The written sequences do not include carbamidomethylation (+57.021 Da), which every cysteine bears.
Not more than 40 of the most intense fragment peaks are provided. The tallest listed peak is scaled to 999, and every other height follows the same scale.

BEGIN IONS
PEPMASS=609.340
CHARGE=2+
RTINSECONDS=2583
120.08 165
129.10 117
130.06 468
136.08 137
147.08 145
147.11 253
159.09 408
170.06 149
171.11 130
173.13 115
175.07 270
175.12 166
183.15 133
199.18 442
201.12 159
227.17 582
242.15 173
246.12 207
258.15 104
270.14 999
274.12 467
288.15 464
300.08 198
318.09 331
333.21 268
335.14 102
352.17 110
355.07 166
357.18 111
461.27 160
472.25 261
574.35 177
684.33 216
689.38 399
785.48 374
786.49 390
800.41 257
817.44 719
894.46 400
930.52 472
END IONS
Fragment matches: y1 +K 147.11; y3 +SV 333.21; y4 +Q 461.27; y5 +I 574.35; y6 +D 689.38; y7 +Q 817.44; y8 +L 930.52; b2 +SS 175.07; b3 +L 288.15; y1-H2O 129.10; y7-NH3 800.41; b3-H2O 270.14; a2 147.08; SL-CO internal 173.13; LL-CO internal 199.18; SL internal 201.12; LL internal 227.17; LQ internal 242.15; LQD internal 357.18
Putative peptide: SSLLQDIQSVK
Assignment confidence: 99%
Next best: -
Theoretical neutral mass: 1216.6663 Da
Share of listed intensity explained: 55%
Source protein: Trifunctional UDP-glucose 4,6-dehydratase/UDP-4-keto-6-deoxy-D-glucose 3,5-epimerase/UDP-4-keto-L-rhamnose-reductase RHM1 (RHM1, Q9SYM5)
Species: Arabidopsis thaliana
Residues the ladder does not order: S9-V10

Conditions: The analysed material came from Arabidopsis thaliana. Recorded for this sample: material: anthers; time: flower stage 12-15; genotype: QQS overexpression (35S:QQS-GFP); extract: anti-GFP immunoprecipitation. The protease used was trypsin. MS2 spectra: HCD, acquired on LTQ.